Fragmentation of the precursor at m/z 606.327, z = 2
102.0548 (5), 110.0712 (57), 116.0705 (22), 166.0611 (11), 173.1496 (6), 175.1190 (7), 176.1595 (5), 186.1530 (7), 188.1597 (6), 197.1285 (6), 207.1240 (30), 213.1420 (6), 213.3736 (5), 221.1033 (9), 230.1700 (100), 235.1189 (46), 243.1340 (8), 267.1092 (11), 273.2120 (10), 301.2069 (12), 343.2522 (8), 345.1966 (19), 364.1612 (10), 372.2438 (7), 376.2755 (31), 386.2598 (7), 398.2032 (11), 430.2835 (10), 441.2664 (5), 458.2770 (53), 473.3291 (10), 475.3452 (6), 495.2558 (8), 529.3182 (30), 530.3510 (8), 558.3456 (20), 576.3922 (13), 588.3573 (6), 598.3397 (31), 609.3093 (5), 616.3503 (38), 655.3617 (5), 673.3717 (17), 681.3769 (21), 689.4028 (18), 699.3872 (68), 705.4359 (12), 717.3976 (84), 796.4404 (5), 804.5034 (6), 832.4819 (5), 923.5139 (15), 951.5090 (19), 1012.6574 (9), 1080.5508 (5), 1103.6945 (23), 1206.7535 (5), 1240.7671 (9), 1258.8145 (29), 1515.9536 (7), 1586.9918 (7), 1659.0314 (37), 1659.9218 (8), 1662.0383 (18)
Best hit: [TMT6plex]-DIASTPHEL (confidence 0.99)
PTMs: a TMT 6/10/11-plex tag on the N-terminus; Formula: C50[13C]4H87N12[15N]O18; Calculated mass: 1210.6397 Da; Intensity explained: 53%; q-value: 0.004; Cleavage: one end was not made by the enzyme; Order not fixed by the main ion series: none
Peak identities:
230.1700: intact tag
717.3976: b5
699.3872: b5-H2O
110.0712: immonium H
458.2770: b2
616.3503: b4
598.3397: b4-H2O
529.3182: b3
951.5090: b7
345.1966: b1
689.4028: a5
923.5139: a7
398.2032: y3
364.1612: PHE internal
430.2835: a2
243.1340: y2-H2O
495.2558: y4
588.3573: a4
796.4404: b6-H2O
102.0548: immonium E
1080.5508: b8

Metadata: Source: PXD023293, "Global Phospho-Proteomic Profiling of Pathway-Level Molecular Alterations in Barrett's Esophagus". This one is from Homo sapiens. The sample: material: esophageal biopsy; multiplexed: Barrett's esophagus, paired adjacent normal and non-Barrett's control biopsies. The peptides result from digestion with trypsin. The data come from Q Exactive HF-X. Fragment m/z values are singly charged equivalents where a charge could be assigned, and as recorded otherwise.